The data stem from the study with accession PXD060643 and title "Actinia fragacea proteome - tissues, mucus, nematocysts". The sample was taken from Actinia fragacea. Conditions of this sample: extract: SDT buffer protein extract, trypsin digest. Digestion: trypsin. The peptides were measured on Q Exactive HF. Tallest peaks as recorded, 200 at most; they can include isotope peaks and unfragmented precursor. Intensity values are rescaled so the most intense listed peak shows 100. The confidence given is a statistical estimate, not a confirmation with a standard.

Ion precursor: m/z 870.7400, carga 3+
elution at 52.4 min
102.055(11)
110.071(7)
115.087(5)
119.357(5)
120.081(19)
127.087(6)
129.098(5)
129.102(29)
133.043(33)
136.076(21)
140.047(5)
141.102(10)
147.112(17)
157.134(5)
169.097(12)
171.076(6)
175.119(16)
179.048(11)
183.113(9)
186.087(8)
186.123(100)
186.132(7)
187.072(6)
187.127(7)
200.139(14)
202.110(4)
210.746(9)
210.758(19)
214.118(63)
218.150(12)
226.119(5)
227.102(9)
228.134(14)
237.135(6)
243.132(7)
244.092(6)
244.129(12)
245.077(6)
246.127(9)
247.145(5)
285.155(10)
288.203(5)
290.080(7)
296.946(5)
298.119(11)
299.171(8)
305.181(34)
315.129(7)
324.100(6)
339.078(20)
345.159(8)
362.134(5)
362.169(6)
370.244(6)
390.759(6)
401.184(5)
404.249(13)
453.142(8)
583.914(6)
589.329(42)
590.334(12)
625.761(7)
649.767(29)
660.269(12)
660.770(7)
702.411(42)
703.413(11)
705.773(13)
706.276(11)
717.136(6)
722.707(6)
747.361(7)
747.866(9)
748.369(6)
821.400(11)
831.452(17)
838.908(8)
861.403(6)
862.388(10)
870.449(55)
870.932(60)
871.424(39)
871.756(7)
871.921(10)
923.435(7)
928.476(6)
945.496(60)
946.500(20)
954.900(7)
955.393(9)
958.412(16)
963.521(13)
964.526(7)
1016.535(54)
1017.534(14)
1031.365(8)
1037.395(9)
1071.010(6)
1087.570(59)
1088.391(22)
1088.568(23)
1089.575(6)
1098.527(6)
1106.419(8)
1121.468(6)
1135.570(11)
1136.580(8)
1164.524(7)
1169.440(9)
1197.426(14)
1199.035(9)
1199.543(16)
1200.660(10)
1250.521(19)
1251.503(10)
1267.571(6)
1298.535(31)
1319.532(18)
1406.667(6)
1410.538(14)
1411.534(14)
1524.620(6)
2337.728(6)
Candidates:
1. NVADEDKGEYEC(cam)IAANELGQVSAK - 99%
Elemental formula: C108H172N30O43S | Matched intensity: 56% | Bond coverage: 16 of 23 | Protein match: Deleted in malignant brain tumors 1 protein-like (LOC116299620, A0A6P8IDD0) | Position in protein: 1652-1675 | Neutral mass: 2609.198 Da | Order taken from the database: N1-V2, D4-E9, G19-Q20
Ion assignments: imm(E) = 102.055, y1-H2O = 129.102, imm(C(cam)) = 133.043, imm(Y) = 136.076, y1 = 147.112, internal AN = 186.087, a2 = 186.123, internal AD = 187.072, a2 M+1 = 187.127, y2-H2O = 200.139, b2 = 214.118, y2 = 218.150, internal QV = 228.134, internal EL = 243.132, internal NE = 244.092, internal DK = 244.129, internal DE = 245.077, b3 = 285.155, internal EC(cam) = 290.080, internal LGQ = 299.171, y3 = 305.181, internal ANE = 315.129, internal C(cam)IA = 345.159, y4 = 404.249, internal YEC(cam) = 453.142, y6 = 589.329, y6 M+1 = 590.334, b11++ = 625.761, y7 = 702.411, y7 M+1 = 703.413, b12++ = 705.773, b12++ M+1 = 706.276, y8 = 831.452, y9-NH3 = 928.476, y9 = 945.496, y9 M+1 = 946.500, b17++ = 954.900, b17++ M+1 = 955.393, b9 = 958.412, y10 = 1016.535, y10 M+1 = 1017.534, y11 = 1087.570, y11 M+1 = 1088.568, y11 M+2 = 1089.575, b10 = 1121.468, y22++ = 1199.035, y22++ M+1 = 1199.543, y12 = 1200.660, b11 = 1250.521, b12 = 1410.538, b12 M+1 = 1411.534